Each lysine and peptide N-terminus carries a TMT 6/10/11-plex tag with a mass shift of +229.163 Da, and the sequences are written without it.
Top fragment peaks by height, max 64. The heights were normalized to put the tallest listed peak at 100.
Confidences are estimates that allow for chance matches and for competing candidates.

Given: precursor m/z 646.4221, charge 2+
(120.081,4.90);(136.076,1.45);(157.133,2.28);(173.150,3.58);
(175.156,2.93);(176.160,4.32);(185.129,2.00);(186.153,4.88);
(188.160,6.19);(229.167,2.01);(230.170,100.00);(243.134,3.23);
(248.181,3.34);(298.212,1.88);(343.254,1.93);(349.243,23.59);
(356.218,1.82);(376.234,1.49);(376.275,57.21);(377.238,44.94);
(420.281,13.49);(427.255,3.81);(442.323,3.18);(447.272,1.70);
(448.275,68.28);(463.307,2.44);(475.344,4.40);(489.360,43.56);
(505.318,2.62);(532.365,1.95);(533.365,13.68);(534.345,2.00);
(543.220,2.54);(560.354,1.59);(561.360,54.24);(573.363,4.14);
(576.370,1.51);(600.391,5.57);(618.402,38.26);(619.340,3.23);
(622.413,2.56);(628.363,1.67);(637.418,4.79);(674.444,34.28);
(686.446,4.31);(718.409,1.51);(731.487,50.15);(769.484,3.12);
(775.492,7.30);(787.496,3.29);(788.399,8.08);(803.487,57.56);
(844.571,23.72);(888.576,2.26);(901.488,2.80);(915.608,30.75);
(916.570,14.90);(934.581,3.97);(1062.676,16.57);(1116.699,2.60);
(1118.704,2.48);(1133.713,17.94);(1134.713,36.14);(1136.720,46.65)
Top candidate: FALLEIK
Estimated probability: 45%
Alternative assignments: FALLELK (confidence 45%); FAILEIK (confidence 10%)
Fragment ions under the best match: 120.08 -> Imm-F; 157.13 -> internal AL-CO; 185.13 -> internal AL; 230.17 -> whole tag; 243.13 -> internal LE; 298.21 -> internal ALL; 349.24 -> a1; 356.22 -> internal LLE; 376.28 -> y1; 377.24 -> b1; 420.28 -> a2; 427.26 -> internal ALLE; 448.28 -> b2; 489.36 -> y2; 533.37 -> a3; 561.36 -> b3; 600.39 -> y3-H2O; 618.40 -> y3; 637.42 -> precursor-H2O^2+; 674.44 -> b4; 731.49 -> y4; 775.49 -> a5; 803.49 -> b5; 844.57 -> y5; 888.58 -> a6; 915.61 -> y6; 916.57 -> b6

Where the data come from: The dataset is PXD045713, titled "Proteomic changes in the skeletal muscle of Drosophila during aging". Sampled organism(s): Drosophila melanogaster. Recorded for this sample: run type: fraction series; strain: w1118; material: thorax (skeletal muscle), male; mixed conditions: age 1 week and 8 weeks; fraction: 14. Protease for the digest: trypsin. Fragmentation was carried out by HCD, with Orbitrap Fusion as the instrument.